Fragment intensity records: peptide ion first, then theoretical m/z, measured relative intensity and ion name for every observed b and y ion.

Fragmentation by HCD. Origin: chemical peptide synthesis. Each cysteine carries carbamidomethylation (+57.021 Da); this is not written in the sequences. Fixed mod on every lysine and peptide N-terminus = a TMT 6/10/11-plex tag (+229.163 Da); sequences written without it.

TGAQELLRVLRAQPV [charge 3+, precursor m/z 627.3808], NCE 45
215.139 17 y2
331.218 19 b1
343.198 26 y3
388.239 32 b2
414.235 14 y4
459.276 89 b3
549.827 29 b8^2+
570.336 13 y5
582.882 14 y10^2+
587.335 92 b4
599.361 11 b9^2+
647.404 8 y11^2+
655.903 31 b10^2+
683.420 28 y6
711.433 40 y12^2+
716.378 100 b5
746.952 38 y13^2+
775.462 18 y14^2+
782.488 32 y7
829.462 31 b6
942.546 6 b7

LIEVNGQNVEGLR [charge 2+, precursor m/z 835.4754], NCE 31
175.119 35 y1
288.203 3 y2
343.254 100 b1
345.224 58 y3
456.338 50 b2
474.267 8 y4
573.336 5 y5
585.381 68 b3
684.449 34 b4
687.378 7 y6
798.492 22 b5
815.437 5 y7
855.514 8 b6
872.458 18 y8
983.572 14 b7
986.501 34 y9
1085.570 36 y10
1097.615 15 b8
1196.684 11 b9
1214.612 46 y11
1325.726 19 b10
1327.696 57 y12
1382.748 6 b11
1495.832 11 b12

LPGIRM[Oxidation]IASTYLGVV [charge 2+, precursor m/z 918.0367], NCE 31
118.086 2 y1
217.155 11 y2
274.176 3 y3
343.254 100 b1
387.260 3 y4
513.820 2 b7^2+
549.339 3 b8^2+
550.324 2 y5
592.855 1 b9^2+
610.413 2 b4
643.379 12 b10^2+
724.910 33 b11^2+
746.913 3 y14^2+
781.452 31 b12^2+
809.963 78 b13^2+
859.497 43 b14^2+
1097.670 3 b8
1285.750 3 b10
1448.813 3 b11
1492.819 10 y14
1618.919 2 b13

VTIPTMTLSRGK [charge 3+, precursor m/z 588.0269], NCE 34
329.239 48 b1
376.276 21 y1
395.261 5 y5^2+
430.286 31 b2
433.297 40 y2
445.785 5 y6^2+
511.305 2 y7^2+
543.370 52 b3
561.829 2 y8^2+
610.355 100 y9^2+
665.392 17 b10^2+
666.897 24 y10^2+
693.902 2 b11^2+
717.421 76 y11^2+
741.471 24 b5
872.511 5 b6
890.562 2 y6
973.559 7 b7
1219.703 14 y9

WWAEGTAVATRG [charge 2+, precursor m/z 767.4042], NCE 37
232.140 5 y2
333.188 5 y3
404.225 8 y4
416.250 65 b1
503.294 6 y5
574.331 22 y6
602.329 28 b2
673.366 28 b3
675.378 8 y7
729.888 7 b11^2+
732.400 61 y8
802.409 25 b4
859.430 18 b5
861.442 28 y9
932.480 71 y10
960.478 29 b6
1031.515 42 b7
1118.559 100 y11
1130.583 18 b8
1201.620 7 b9
1302.668 4 b10

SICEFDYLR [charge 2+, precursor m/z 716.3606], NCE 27
175.119 40 y1
288.203 2 y2
317.202 14 b1
430.286 15 b2
451.266 100 y3
590.317 4 b3
713.362 14 y5
719.360 22 b4
866.428 4 b5
981.455 64 b6
1002.435 8 y7
1115.519 3 y8
1144.518 11 b7
1257.602 7 b8

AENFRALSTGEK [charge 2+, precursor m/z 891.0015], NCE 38
301.207 22 b1
376.276 100 y1
430.250 28 b2
505.318 8 y2
544.293 18 b3
562.340 25 y3
619.359 12 y9^2+
663.387 24 y4
676.380 25 y10^2+
691.361 6 b4
703.367 7 b11^2+
740.901 5 y11^2+
750.419 22 y5
847.462 26 b5
863.504 19 y6
934.541 26 y7
1031.583 6 b7
1405.727 16 b11